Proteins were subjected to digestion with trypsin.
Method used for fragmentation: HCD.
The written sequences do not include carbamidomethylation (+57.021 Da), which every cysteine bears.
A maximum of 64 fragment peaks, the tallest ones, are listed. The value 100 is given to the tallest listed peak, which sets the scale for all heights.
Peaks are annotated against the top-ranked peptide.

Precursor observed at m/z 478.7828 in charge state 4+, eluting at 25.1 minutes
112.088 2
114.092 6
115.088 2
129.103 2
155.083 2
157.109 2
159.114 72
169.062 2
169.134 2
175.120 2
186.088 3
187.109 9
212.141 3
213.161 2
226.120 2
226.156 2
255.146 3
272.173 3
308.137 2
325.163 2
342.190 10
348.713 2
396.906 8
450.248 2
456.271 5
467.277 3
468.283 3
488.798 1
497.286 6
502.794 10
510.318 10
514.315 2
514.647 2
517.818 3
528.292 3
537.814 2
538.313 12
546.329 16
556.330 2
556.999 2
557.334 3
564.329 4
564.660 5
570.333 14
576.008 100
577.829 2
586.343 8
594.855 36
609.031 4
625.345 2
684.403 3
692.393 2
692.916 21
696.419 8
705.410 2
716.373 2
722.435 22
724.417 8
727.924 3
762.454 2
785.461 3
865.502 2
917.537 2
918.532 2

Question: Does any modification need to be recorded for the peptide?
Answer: No modifications to list.

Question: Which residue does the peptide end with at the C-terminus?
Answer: The residue is arginine (R).

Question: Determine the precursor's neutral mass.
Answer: Using (m/z − 1.00728) × 4, the mass is 1911.102 Da.

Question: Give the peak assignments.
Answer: R-NH3 immonium (112.088); int PG (155.083); y1-H2O (157.109); a2 (159.114); y1 (175.120); int GQ (186.088); b2 (187.109); b3-H2O (226.120); int PK (226.156); y2-NH3 (255.146); y2 (272.173); int GQR (342.190); y11 3+ (396.906); int PGVGR (467.277); y8 2+ (468.283); y4 (497.286); y14 3+ (514.315); y14 3+ M+1 (514.647); y9 2+ (517.818); b5 (528.292); y10-NH3 2+ (537.814); y10 2+ (546.329); y15 3+ (556.999); y15 3+ M+1 (557.334); int PGVGRP (564.329); y16 3+ (576.008); y11-NH3 2+ (586.343); y11 2+ (594.855); y17 3+ (609.031); b6 (625.345); y13-NH3 2+ (684.403); y13 2+ (692.916); a7 (696.419); y6-NH3 (705.410); y6 (722.435); b7 (724.417); y14-NH3 2+ (762.454); y8-NH3 (918.532)

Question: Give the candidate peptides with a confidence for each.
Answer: SVGQRPVPGVGRPKPQPR
How sure: 99%
Not ruled out: none close

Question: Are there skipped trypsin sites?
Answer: Missed sites: 0.